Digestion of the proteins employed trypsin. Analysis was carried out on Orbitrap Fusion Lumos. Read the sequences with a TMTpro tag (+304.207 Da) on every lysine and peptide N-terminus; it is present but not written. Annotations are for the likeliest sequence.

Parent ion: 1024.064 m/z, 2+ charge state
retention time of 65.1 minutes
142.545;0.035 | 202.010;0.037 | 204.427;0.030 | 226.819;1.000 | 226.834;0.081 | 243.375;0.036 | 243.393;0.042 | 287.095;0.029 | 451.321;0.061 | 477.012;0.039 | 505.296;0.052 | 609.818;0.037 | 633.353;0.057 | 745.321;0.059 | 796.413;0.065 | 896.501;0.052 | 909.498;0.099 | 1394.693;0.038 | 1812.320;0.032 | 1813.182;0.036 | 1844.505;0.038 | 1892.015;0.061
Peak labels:
451.321: y1 +K
896.501: y5
505.296: b2 +AE
633.353: b3 +Q
796.413: b4 +Y
909.498: b5 +L
1394.693: b9
ID: AEQYLLENETTK
Probability: 99%
Modified residues: only the fixed ones
Elemental formula: C78[13C]14H149N17[15N]4O30
Calculated monoisotopic mass: 2046.1130 Da
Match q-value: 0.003
Precursor neutral mass: 2046.113 Da
Residues whose order the peaks leave open: A1-E2, L6-E7, N8-E9